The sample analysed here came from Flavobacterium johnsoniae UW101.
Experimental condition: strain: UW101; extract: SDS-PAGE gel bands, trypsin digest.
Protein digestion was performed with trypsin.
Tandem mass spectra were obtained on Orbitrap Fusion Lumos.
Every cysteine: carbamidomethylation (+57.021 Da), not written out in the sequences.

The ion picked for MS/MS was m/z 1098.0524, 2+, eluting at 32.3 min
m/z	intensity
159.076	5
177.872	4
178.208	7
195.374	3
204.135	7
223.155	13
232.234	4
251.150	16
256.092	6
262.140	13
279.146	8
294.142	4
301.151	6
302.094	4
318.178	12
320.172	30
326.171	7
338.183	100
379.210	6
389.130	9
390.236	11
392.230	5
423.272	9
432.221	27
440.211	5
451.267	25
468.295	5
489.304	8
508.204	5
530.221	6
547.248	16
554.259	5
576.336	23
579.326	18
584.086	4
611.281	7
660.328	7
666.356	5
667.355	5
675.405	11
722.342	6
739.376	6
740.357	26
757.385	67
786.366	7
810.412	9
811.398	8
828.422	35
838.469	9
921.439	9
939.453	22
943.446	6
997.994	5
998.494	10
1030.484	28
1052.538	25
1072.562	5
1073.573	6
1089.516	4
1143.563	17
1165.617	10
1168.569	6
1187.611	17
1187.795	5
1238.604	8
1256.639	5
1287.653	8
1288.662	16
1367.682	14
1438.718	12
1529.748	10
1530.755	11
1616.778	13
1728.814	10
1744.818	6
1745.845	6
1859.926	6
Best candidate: SIHIQSGSEIISDAPLDNNGK, confident
Modifications: none; Calculated monoisotopic mass: 2194.0866 Da; Error: +1.7 ppm; Explained intensity: 72%; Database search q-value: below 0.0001; Protein match: OsmC family protein (Fjoh_2380, A5FHB7); Residues: 15-35
Identified fragments: y2 (204.135) | internal-IH-CO (223.155) | internal-IH (251.150) | y3-NH3 (301.151) | y3 (318.178) | b3-H2O (320.172) | internal-PLD (326.171) | b3 (338.183) | internal-HIQ (379.210) | a4 (423.272) | y4 (432.221) | b4 (451.267) | y5-NH3 (530.221) | y5 (547.248) | internal-PLDNN (554.259) | b5 (579.326) | internal-PLDNNG (611.281) | y6 (660.328) | b6 (666.356) | y7-H2O (739.376) | y7-NH3 (740.357) | y7 (757.385) | b8 (810.412) | y8-NH3 (811.398) | y8 (828.422) | b9-H2O (921.439) | b9 (939.453) | y9 (943.446) | y19²⁺ (997.994) | y19²⁺ isotope (998.494) | y10 (1030.484) | b10 (1052.538) | y11 (1143.563) | b11 (1165.617) | y12 (1256.639) | b13 (1367.682) | b14 (1438.718) | y15 (1529.748) | y15 isotope (1530.755) | y16 (1616.778) | b18-H2O (1859.926)